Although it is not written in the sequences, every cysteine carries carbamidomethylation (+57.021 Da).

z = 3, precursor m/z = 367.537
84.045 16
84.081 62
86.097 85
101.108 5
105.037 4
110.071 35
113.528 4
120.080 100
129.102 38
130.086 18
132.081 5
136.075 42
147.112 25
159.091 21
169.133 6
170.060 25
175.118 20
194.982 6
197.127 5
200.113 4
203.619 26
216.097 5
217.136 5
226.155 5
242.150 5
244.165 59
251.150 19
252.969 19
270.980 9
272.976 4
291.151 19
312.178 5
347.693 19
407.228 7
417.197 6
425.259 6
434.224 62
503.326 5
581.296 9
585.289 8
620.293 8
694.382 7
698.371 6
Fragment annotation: 147.112 y1 +K | 244.165 y2 +P | 407.228 y3 +Y | 200.113 b1 +[+43.0058]-R | 434.224 b3 +PH | 581.296 b4 +F | 291.151 b4++ | 694.382 b5 +L | 347.693 b5++ | 129.102 y1-H2O | 130.086 y1-NH3 | 226.155 y2-H2O | 417.197 b3-NH3 | 84.081 immonium K-NH3 | 86.097 immonium L/I | 101.108 immonium K | 110.071 immonium H | 120.080 immonium F | 136.075 immonium Y
Peptide: [+43.0058]-RPHFLYPK
Reliability: 0.80
Measured neutral mass: 1099.589 Da

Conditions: The protease used was trypsin. Mass spectrometer: Q Exactive Plus.